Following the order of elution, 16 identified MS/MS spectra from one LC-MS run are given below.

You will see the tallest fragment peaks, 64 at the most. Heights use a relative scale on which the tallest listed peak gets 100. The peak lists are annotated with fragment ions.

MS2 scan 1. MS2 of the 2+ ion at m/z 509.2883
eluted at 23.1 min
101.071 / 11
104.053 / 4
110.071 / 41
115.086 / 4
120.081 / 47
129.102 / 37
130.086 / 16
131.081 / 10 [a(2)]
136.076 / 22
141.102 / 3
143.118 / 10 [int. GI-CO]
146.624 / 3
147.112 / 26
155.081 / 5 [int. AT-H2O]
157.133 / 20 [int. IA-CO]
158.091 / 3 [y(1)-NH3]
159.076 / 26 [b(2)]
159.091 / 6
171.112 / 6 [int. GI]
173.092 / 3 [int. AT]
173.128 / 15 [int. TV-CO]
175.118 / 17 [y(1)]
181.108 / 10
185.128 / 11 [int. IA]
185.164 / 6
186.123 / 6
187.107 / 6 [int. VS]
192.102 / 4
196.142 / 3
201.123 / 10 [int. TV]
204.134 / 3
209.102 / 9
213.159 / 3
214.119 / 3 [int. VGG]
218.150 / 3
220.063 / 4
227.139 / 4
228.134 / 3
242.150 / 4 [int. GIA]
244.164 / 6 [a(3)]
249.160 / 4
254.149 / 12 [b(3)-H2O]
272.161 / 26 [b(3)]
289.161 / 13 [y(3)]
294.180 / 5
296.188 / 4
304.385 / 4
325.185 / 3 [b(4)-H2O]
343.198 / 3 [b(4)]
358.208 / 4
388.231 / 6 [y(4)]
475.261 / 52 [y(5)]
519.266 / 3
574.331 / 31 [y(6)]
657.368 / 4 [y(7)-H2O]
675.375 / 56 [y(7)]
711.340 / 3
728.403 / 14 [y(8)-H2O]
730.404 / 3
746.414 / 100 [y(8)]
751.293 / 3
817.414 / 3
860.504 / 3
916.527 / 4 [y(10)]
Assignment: TGIATVSVGGR
Estimated probability: 0.99
Formula: C42H76N14O15 | Monoisotopic mass: 1016.5615 Da | Mass error: +0.6 ppm | Backbone bonds with an ion: 9 of 10 | Order not fixed by the main ion series: none

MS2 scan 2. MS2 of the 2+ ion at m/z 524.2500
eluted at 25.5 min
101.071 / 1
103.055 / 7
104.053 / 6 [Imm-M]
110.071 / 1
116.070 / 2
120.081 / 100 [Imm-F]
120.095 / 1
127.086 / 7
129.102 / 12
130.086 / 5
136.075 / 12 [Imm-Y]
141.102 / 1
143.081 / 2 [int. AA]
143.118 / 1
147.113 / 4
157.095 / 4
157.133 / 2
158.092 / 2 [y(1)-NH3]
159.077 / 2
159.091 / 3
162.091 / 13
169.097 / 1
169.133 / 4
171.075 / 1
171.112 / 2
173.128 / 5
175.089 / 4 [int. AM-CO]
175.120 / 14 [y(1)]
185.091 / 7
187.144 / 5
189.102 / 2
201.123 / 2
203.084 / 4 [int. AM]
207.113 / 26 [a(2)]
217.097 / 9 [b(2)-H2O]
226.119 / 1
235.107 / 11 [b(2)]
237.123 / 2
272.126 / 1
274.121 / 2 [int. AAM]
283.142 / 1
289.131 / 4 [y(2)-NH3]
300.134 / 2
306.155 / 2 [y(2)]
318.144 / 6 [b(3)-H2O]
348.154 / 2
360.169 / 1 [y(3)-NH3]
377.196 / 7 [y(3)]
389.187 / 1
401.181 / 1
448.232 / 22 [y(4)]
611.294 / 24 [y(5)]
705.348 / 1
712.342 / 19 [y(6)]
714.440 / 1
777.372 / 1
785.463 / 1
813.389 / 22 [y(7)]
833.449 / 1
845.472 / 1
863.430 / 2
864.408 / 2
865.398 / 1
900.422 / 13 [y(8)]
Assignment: FSTTYAAMR
Estimated probability: 0.99
Formula: C46H70N12O14S | Monoisotopic mass: 1046.4855 Da | Mass error: -0.1 ppm | Backbone bonds with an ion: 8 of 8 | Order not fixed by the main ion series: none

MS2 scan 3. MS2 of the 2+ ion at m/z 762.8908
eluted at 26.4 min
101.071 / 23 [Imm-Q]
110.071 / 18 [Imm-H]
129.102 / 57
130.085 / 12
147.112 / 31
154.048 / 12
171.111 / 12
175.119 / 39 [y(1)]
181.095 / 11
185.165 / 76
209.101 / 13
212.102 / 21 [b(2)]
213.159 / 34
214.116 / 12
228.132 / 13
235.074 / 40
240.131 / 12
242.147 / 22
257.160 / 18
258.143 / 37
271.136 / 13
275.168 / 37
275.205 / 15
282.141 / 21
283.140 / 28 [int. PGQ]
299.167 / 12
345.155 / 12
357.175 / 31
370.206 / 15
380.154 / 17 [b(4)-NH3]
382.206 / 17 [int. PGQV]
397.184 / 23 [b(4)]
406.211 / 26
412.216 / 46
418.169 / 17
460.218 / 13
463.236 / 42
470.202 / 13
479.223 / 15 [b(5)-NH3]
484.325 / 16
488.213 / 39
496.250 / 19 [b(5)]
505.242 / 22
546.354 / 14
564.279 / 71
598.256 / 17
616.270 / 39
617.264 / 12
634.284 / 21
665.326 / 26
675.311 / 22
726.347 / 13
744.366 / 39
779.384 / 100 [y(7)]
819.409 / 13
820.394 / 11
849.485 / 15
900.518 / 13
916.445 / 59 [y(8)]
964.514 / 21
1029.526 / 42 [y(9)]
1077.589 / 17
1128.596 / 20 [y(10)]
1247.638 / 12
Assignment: NPGQVIHPGVMYGR
Estimated probability: 0.90
Formula: C67H105N21O18S | Monoisotopic mass: 1523.7667 Da | Mass error: +0.2 ppm | Backbone bonds with an ion: 6 of 13 | Order not fixed by the main ion series: N1-P2, G3-Q4, P8-G13

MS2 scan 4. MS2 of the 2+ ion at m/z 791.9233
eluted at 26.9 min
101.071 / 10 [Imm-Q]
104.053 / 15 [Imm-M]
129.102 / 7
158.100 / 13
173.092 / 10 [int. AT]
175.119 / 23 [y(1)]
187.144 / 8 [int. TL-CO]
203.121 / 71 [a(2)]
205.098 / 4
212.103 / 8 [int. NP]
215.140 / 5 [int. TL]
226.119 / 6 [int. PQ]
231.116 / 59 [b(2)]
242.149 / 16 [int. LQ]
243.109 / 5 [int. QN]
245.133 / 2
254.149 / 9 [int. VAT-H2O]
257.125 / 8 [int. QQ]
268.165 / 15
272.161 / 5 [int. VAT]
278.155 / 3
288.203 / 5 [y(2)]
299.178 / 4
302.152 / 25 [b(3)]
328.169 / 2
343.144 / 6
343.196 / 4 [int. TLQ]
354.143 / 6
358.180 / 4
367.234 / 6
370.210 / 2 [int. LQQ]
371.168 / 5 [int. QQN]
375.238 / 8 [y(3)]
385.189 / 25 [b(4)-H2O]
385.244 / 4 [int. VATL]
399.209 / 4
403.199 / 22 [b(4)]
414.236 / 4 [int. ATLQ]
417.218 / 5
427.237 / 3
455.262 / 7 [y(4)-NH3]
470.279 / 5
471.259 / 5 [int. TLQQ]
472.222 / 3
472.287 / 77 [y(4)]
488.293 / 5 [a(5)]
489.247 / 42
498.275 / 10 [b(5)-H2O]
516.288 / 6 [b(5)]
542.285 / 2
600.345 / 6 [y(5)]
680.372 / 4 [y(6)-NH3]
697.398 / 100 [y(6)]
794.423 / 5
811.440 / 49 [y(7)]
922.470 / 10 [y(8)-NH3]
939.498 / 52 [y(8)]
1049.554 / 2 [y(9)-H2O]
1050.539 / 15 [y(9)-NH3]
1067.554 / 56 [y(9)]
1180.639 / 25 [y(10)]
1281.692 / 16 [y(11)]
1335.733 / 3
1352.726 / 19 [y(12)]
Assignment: MVATLQQNPQPSIR
Estimated probability: 0.99
Formula: C67H115N21O21S | Monoisotopic mass: 1581.8297 Da | Mass error: +1.5 ppm | Backbone bonds with an ion: 12 of 13 | Order not fixed by the main ion series: M1-V2

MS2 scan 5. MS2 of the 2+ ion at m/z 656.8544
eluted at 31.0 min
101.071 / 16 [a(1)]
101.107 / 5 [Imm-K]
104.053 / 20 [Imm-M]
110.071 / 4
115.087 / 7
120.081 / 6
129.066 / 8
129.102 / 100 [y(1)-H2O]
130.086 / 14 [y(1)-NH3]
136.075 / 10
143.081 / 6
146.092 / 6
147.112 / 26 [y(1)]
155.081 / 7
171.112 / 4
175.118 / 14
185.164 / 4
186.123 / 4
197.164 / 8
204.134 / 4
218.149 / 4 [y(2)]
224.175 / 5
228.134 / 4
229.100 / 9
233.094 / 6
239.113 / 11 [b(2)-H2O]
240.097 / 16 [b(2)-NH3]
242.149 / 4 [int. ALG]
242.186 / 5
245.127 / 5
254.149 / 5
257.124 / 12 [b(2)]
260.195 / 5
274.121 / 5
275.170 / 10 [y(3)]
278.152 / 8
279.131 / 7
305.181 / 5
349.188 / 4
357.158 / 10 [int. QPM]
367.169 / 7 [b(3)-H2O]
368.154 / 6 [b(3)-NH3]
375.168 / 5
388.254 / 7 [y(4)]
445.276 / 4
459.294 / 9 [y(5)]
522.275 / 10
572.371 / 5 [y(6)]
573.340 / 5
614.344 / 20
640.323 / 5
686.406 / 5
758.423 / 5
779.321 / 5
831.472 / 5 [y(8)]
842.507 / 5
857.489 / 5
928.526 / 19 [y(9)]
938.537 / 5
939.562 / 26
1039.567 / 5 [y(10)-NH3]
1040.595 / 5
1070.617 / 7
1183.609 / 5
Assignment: QQQPMQLALGAK
Estimated probability: 0.99
Formula: C56H97N17O17S | Monoisotopic mass: 1311.6969 Da | Mass error: -2.0 ppm | Backbone bonds with an ion: 9 of 11 | Order not fixed by the main ion series: M5-Q6

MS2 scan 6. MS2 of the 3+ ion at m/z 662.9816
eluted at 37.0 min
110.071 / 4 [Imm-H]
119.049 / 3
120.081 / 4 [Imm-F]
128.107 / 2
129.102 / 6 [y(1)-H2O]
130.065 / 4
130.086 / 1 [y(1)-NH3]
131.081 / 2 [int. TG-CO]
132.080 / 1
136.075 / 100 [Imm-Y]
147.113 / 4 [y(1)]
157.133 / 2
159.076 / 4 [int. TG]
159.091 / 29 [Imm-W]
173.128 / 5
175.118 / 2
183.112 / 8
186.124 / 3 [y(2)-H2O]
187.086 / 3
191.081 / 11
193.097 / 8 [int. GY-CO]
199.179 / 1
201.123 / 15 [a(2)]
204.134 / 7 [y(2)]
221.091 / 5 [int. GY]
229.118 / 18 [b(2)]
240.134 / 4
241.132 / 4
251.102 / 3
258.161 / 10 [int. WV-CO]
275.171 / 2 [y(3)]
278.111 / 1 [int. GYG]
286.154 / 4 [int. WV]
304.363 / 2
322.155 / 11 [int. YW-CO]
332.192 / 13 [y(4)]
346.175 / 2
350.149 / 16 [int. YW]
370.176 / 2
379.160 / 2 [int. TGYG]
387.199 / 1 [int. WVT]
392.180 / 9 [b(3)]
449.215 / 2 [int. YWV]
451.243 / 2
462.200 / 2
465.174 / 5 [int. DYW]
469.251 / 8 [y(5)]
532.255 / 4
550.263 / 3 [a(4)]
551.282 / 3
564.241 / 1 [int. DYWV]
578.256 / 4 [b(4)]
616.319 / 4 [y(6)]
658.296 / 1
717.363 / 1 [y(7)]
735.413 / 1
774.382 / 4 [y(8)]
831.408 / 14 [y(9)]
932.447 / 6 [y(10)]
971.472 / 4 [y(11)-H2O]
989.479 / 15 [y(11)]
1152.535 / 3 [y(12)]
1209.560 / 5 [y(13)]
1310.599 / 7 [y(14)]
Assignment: LDYWVTGYGTGGTFHGAGK
Estimated probability: 0.99
Formula: C92H127N23O27 | Monoisotopic mass: 1985.9272 Da | Mass error: -2.1 ppm | Backbone bonds with an ion: 17 of 18 | Order not fixed by the main ion series: L1-D2

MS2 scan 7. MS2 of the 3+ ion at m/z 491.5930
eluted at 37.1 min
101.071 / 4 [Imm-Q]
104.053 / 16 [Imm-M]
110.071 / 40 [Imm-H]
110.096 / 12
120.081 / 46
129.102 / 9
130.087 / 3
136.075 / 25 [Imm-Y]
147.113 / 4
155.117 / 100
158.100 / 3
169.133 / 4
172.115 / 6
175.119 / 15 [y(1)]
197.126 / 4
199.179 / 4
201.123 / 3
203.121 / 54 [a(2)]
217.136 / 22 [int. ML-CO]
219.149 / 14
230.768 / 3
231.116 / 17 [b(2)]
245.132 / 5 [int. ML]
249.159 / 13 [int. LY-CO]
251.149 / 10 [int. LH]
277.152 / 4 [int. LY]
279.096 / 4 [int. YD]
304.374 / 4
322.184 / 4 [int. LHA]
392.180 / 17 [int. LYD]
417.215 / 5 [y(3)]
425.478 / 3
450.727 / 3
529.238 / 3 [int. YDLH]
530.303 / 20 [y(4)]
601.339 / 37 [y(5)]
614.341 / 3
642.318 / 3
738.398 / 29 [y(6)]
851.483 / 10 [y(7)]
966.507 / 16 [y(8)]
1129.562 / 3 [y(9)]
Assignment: VMLYDLHALQNR
Estimated probability: 0.99
Formula: C65H105N19O18S | Monoisotopic mass: 1471.7606 Da | Mass error: -2.3 ppm | Backbone bonds with an ion: 9 of 11 | Order not fixed by the main ion series: V1-M2, Q10-N11

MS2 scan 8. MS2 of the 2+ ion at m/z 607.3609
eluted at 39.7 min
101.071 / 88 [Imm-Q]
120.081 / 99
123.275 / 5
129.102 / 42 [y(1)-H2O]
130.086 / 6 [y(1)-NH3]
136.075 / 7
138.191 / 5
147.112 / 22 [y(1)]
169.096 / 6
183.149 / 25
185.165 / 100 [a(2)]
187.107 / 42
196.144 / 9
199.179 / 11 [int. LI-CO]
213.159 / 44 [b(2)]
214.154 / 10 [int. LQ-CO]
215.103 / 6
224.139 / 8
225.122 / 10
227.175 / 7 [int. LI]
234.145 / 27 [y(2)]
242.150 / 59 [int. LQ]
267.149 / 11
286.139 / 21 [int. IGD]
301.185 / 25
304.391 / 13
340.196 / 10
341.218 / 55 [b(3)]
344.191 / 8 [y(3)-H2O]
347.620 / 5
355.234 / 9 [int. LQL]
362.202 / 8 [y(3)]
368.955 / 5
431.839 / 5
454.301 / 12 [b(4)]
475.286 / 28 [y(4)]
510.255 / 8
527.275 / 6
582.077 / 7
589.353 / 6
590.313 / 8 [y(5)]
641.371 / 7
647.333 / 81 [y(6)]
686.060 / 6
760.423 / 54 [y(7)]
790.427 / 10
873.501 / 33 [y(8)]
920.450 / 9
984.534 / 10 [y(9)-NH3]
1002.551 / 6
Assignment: VLQLIGDLQSK
Estimated probability: 0.99
Formula: C54H96N14O17 | Monoisotopic mass: 1212.7078 Da | Mass error: -0.4 ppm | Backbone bonds with an ion: 9 of 10 | Order not fixed by the main ion series: V1-L2

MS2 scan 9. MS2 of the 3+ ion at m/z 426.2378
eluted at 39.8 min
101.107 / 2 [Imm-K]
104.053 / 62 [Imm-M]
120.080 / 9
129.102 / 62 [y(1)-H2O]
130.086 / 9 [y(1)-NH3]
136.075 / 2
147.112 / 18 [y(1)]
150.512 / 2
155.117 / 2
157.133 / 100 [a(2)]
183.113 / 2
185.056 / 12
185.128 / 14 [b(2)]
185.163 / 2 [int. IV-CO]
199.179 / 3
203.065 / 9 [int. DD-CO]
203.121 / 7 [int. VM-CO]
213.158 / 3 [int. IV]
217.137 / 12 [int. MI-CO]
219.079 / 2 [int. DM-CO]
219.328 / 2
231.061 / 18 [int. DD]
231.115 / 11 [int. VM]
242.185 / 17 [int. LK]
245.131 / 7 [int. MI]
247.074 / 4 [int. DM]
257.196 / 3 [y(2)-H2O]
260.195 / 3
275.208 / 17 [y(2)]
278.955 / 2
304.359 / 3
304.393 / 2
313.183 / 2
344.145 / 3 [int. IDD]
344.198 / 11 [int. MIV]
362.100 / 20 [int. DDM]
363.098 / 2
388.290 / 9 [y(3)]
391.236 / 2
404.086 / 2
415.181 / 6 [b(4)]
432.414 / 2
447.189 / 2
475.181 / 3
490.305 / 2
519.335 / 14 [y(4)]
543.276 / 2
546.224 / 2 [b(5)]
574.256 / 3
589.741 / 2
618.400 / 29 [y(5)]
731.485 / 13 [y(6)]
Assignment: AIDDMIVMLKK
Estimated probability: 0.99
Formula: C56H101N13O16S2 | Monoisotopic mass: 1275.6931 Da | Mass error: -1.2 ppm | Backbone bonds with an ion: 8 of 10 | Order not fixed by the main ion series: A1-I2

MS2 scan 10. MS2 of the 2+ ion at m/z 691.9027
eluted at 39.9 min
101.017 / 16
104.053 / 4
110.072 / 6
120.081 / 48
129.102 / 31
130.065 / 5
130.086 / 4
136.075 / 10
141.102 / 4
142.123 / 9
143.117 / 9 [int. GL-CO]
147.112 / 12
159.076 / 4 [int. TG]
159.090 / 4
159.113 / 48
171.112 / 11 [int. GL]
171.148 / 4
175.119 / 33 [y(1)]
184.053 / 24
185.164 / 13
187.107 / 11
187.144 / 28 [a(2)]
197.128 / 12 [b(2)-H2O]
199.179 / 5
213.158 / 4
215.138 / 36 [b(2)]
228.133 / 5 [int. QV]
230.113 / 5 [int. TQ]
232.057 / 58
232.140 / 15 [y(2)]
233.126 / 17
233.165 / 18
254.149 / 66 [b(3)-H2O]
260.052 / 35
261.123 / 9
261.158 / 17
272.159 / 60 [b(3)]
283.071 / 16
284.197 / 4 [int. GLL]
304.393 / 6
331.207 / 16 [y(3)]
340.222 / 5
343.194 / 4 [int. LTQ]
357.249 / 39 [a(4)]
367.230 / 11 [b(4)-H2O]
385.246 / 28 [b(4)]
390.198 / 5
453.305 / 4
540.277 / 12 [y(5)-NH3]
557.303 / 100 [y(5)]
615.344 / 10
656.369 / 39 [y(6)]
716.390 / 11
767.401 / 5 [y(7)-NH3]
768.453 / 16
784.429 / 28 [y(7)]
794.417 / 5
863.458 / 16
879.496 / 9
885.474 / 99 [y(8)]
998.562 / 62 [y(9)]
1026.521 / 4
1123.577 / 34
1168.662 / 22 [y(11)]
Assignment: LTGLLTQVPEVGR
Estimated probability: 0.99
Formula: C61H107N17O19 | Monoisotopic mass: 1381.7929 Da | Mass error: -1.5 ppm | Backbone bonds with an ion: 10 of 12 | Order not fixed by the main ion series: L1-T2, P9-E10

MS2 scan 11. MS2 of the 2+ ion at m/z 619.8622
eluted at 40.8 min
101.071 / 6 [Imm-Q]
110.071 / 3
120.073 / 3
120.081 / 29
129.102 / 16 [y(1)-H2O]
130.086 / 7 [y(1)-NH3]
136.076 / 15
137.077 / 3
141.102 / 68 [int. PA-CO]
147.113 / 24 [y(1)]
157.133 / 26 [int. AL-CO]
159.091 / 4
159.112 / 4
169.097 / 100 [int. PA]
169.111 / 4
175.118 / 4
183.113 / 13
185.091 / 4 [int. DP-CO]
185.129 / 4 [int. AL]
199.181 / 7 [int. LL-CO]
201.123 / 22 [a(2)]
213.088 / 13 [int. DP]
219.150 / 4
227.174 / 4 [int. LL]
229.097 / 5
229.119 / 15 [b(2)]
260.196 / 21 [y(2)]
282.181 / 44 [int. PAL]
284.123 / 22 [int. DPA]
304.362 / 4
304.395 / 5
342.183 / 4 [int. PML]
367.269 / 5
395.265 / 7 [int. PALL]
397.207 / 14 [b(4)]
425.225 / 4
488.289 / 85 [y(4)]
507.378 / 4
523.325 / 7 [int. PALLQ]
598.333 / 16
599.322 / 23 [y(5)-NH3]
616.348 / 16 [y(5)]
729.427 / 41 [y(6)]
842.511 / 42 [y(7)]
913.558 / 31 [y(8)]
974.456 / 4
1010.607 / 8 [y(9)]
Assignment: IDPALLQPMLK
Estimated probability: 0.99
Formula: C57H99N13O15S | Monoisotopic mass: 1237.7104 Da | Mass error: -0.5 ppm | Backbone bonds with an ion: 8 of 10 | Order not fixed by the main ion series: I1-D2, P8-M9

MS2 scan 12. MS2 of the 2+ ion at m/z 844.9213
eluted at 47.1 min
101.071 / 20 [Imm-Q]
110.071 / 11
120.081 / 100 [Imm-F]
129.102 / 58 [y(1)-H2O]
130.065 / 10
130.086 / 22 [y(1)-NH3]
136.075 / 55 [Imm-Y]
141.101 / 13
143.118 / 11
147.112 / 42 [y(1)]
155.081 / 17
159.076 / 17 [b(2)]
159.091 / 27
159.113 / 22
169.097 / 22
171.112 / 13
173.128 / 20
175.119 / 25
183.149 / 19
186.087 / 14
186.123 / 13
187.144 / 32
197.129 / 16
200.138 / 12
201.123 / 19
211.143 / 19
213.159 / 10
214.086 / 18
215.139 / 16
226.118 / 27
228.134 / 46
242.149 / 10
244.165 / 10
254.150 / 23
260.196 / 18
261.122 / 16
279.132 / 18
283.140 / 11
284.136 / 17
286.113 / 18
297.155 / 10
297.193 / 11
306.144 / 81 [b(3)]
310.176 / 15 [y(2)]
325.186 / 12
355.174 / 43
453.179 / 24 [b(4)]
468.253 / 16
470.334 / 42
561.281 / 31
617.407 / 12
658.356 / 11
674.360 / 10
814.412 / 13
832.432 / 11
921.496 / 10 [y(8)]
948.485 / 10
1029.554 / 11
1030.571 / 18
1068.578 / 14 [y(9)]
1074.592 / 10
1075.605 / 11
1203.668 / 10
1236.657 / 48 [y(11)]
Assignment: TGFM(+15.99)PAFAQDLALYK
Estimated probability: 0.99
Formula: C79H117N17O22S | Monoisotopic mass: 1687.8280 Da | Mass error: +0.0 ppm | Backbone bonds with an ion: 7 of 14 | Order not fixed by the main ion series: T1-G2, P5-A6, A8-L13

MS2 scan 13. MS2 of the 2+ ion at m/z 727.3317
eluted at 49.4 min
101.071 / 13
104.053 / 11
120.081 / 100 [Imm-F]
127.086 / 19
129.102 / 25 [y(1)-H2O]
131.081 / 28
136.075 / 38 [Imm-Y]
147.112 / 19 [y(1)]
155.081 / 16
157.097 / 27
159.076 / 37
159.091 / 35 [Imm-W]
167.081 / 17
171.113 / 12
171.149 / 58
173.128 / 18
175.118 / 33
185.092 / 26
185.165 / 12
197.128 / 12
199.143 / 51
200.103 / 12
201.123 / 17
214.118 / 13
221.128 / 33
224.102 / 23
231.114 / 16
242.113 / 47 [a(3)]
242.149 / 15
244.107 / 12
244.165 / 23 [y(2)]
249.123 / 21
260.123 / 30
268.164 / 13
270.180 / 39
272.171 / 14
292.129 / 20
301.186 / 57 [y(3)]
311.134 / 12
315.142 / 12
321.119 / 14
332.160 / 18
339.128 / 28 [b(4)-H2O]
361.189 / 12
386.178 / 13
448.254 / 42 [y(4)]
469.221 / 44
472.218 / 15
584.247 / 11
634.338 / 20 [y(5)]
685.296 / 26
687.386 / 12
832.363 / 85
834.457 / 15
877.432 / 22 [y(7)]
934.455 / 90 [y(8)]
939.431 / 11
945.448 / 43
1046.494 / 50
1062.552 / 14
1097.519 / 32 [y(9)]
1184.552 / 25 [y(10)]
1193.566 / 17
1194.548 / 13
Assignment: DGPSYGGWWFGPK
Estimated probability: 0.99
Formula: C71H88N16O18 | Monoisotopic mass: 1452.6463 Da | Mass error: +1.8 ppm | Backbone bonds with an ion: 9 of 12 | Order not fixed by the main ion series: D1-P3, G7-W8

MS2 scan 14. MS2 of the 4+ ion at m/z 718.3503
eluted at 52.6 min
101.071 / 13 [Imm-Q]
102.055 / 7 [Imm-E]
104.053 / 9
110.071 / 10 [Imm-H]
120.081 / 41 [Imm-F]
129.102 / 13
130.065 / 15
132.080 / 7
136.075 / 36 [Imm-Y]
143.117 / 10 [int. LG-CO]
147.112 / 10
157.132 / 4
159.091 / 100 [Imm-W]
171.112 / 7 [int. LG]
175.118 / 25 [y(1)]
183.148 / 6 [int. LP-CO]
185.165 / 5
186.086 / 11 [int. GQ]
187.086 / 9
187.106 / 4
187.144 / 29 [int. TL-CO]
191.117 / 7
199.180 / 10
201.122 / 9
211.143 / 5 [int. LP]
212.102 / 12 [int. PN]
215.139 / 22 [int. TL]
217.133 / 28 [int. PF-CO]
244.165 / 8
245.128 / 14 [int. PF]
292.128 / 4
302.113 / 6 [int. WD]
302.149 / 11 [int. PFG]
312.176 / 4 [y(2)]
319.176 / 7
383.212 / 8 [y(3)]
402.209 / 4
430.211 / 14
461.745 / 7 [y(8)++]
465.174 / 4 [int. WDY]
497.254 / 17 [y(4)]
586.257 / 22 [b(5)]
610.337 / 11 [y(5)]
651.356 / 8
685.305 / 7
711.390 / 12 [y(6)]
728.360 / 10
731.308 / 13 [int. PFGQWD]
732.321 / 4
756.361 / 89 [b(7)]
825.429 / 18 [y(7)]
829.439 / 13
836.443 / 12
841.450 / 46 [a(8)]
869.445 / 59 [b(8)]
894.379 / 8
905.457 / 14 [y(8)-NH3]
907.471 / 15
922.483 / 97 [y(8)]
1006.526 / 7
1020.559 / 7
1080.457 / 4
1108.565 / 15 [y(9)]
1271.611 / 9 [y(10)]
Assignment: DRGQELGLPFGQWDYWPNTLNAHR
Estimated probability: 0.99
Formula: C130H184N38O37 | Monoisotopic mass: 2869.3685 Da | Mass error: +1.3 ppm | Backbone bonds with an ion: 13 of 23 | Order not fixed by the main ion series: D1-E5, L6-G7, P9-D14

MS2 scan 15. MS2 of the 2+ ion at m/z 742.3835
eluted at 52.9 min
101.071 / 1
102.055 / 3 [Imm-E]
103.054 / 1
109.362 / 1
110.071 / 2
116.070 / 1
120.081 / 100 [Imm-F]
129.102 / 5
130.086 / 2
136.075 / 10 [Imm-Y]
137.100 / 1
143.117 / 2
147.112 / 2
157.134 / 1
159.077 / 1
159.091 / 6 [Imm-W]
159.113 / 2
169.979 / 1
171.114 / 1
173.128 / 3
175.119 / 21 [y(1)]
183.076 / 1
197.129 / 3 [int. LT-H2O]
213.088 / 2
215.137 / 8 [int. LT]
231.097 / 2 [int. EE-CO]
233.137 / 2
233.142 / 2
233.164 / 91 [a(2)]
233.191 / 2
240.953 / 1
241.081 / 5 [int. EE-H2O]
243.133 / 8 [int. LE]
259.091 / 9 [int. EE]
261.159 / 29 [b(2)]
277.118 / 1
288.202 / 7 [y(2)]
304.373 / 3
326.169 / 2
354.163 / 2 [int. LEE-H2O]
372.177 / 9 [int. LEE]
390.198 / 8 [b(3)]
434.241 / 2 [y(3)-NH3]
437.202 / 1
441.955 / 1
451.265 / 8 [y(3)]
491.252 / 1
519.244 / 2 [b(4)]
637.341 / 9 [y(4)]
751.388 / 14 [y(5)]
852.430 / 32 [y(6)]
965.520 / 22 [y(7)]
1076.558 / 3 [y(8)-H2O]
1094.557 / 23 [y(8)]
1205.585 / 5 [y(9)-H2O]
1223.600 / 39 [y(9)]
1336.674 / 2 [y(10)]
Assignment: FLEELTNWYIR
Estimated probability: 0.99
Formula: C71H102N16O19 | Monoisotopic mass: 1482.7507 Da | Mass error: +1.2 ppm | Backbone bonds with an ion: 10 of 10 | Order not fixed by the main ion series: none

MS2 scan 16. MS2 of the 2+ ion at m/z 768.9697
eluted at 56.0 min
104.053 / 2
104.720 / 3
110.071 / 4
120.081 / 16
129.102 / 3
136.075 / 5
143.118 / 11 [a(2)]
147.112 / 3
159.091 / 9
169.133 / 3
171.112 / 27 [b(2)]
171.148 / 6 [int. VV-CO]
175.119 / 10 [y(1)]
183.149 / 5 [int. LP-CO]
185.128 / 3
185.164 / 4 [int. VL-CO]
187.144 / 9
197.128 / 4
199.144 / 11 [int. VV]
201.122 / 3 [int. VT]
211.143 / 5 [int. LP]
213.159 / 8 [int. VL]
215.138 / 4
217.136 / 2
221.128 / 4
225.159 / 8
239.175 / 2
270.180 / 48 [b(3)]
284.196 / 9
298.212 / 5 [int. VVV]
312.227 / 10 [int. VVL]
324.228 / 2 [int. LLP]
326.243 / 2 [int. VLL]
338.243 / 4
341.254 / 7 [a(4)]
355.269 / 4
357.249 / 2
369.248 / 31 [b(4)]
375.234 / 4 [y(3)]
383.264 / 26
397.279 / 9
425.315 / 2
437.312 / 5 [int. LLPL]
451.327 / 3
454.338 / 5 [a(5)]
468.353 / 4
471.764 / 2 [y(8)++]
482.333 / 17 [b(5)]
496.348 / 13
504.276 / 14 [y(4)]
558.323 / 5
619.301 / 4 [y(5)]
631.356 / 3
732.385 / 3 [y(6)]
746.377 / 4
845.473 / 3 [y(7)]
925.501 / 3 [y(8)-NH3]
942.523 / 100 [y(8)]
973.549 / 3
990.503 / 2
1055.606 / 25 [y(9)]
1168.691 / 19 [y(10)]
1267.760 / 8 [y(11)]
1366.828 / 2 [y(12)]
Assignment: AVVVLLPLLDEVTR
Estimated probability: 0.99
Formula: C71H125N17O20 | Monoisotopic mass: 1535.9287 Da | Mass error: -2.5 ppm | Backbone bonds with an ion: 11 of 13 | Order not fixed by the main ion series: A1-V2, V12-T13

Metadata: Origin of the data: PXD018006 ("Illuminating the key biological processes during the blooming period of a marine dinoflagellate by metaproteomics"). The sample derives from Prorocentrum donghaiense. Metaproteomic comparison of field-collected cells of the bloom-forming marine dinoflagellate Prorocentrum donghaiense at non-bloom, mid-bloom and late-bloom stages, asking how high biomass growth is sustained under low CO2 and inorganic nutrients. The deposited runs appear to be high-pH fractions of peptide samples. Recorded for this sample: material: cells (field phytoplankton); setting: coastal sea, dinoflagellate bloom area; extract: tryptic peptides, high-pH reversed-phase fraction. Protein cleavage by trypsin. Tandem mass spectra were obtained on Q Exactive HF by means of HCD fragmentation.